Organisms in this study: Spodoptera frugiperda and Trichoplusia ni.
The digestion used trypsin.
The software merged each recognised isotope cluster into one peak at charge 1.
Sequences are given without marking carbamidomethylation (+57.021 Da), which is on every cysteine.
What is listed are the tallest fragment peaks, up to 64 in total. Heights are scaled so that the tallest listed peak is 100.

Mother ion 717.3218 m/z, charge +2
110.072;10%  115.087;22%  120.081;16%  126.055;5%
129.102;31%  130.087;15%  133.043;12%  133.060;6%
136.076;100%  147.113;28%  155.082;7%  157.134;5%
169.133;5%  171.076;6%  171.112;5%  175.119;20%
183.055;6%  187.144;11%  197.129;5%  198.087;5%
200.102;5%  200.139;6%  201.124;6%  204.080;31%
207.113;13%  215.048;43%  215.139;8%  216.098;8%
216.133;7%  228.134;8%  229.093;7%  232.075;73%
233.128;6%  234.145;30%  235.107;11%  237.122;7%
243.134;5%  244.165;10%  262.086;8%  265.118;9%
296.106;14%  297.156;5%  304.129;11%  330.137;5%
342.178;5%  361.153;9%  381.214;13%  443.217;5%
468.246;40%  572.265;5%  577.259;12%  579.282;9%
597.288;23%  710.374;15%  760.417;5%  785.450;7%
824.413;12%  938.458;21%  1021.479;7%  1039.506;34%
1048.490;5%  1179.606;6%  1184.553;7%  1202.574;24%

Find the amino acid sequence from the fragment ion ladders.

With m/z 717.3218 and charge 2+, the precursor has a neutral mass of 1432.629 Da.

y ions, from the C-terminus, starting at water plus a proton (19.018):
y1 147.113: +128.095 = K
y2 234.145: +87.032 = S
y3 381.214: +147.069 = F
y4 468.246: +87.032 = S
y5 597.288: +129.042 = E
y6 710.374: +113.086 = L/I
y7 824.413: +114.039 = N
y8 938.458: +114.045 = N
y9 1039.506: +101.048 = T
y10 1202.574: +163.068 = Y
Remainder from the last y ion to MH+: 231.06 = a gap, perhaps A + C(+57.02)

So far the sequence reads [231.06 Da]YTNNLESFSK, with masses in place of the unread parts. L is written for L/I.

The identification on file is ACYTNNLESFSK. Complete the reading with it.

Gap 231.06 -> AC[Carbamidomethyl] (231.068)
Calculated mass 1432.629 Da; observed 1432.629 Da.

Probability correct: 0.99
Peak annotations:
147.113 y1
234.145 y2
381.214 y3
468.246 y4
597.288 y5
710.374 y6
824.413 y7
938.458 y8
1039.506 y9
1202.574 y10
232.075 b2
129.102 y1-18
130.087 y1-17
216.133 y2-18
579.282 y5-18
1184.553 y10-18
204.080 a2
198.087 internal-TN-18
200.139 internal-NL-28
207.113 internal-SF-28
215.139 internal-LE-28
216.098 internal-TN
228.134 internal-NL
229.093 internal-NN
235.107 internal-SF
237.122 internal-YT-28
243.134 internal-LE
265.118 internal-YT
342.178 internal-NNL
120.081 imm F
133.043 imm C(cam)
136.076 imm Y